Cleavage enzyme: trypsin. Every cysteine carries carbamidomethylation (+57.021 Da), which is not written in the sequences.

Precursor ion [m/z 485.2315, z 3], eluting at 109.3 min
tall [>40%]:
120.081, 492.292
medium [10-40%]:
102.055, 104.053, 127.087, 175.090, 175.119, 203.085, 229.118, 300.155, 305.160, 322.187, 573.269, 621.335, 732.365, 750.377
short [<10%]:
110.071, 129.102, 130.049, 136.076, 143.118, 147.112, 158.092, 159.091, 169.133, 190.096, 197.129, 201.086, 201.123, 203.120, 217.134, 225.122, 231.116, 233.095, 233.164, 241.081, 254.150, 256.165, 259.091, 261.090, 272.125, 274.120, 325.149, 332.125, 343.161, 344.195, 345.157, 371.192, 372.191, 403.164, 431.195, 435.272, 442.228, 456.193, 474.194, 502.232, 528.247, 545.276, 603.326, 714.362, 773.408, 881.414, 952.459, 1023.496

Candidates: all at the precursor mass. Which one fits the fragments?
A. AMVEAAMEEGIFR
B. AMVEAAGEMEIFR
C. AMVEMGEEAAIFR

A, peptide AMVEAAMEEGIFR. Ion matches (b and y): 13 for A, 10 for B and 6 for C.

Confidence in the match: 0.99
What each peak is:
m/z 175.119: y1
m/z 322.187: y2
m/z 435.272: y3
m/z 492.292: y4
m/z 621.335: y5
m/z 750.377: y6
m/z 881.414: y7
m/z 952.459: y8
m/z 1023.496: y9
m/z 203.085: b2
m/z 431.195: b4
m/z 502.232: b5
m/z 573.269: b6
m/z 158.092: y1-NH3
m/z 305.160: y2-NH3
m/z 603.326: y5-H2O
m/z 732.365: y6-H2O
m/z 175.090: a2
m/z 545.276: a6
m/z 201.086: EA internal
m/z 201.123: VE-CO internal
m/z 203.120: MV-CO internal
m/z 229.118: VE internal
m/z 231.116: MV internal
m/z 233.095: ME-CO internal
m/z 241.081: EE-H2O internal
m/z 259.091: EE internal
m/z 261.090: ME internal
m/z 272.125: EAA internal
m/z 274.120: AAM internal
m/z 300.155: VEA internal
m/z 332.125: AME internal
m/z 371.192: VEAA internal
m/z 403.164: EAAM internal
m/z 102.055: E immonium
m/z 104.053: M immonium
m/z 120.081: F immonium